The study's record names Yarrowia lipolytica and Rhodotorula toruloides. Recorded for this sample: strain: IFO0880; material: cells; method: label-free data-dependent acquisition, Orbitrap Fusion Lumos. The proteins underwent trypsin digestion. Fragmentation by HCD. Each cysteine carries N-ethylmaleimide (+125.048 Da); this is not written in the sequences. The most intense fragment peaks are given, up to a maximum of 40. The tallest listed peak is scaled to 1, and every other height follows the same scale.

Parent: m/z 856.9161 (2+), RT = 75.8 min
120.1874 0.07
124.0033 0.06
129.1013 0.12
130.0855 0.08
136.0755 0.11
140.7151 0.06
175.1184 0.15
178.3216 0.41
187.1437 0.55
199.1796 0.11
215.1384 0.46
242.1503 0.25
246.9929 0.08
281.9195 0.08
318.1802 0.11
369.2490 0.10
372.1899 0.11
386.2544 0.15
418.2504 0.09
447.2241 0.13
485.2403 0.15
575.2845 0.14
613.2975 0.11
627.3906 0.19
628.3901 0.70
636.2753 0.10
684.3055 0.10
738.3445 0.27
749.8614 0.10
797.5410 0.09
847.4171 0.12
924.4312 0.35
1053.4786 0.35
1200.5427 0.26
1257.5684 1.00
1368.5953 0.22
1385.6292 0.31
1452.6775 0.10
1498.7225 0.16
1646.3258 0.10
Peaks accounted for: y(11)+ = 1257.57, a(2)+ = 187.14, b(2)+ = 215.14, y(9)+ = 1053.48, y(8)+ = 924.43, y(12)+ = 1385.63, y(7)+ = 738.34, y(10)+ = 1200.54, internal-LQ = 242.15, y(12)-NH3+ = 1368.60, y(13)+ = 1498.72, y(6)+ = 575.28, y(5)+ = 447.22, y(4)+ = 318.18, Y immonium = 136.08, y(13)++ = 749.86, y(12)-H2O++ = 684.31, y(1)-NH3+ = 130.09
Best hit: TLLQGFEWYQEGGGK
Certainty: 99%
Formula: C79H113N19O24; Calculated mass: 1711.8206 Da; Precursor mass error: -1.7 ppm; Explained intensity: 60%; Cleavages seen: 10 of 14; Observed mass: 1711.818 Da; Specificity: one end was not made by the enzyme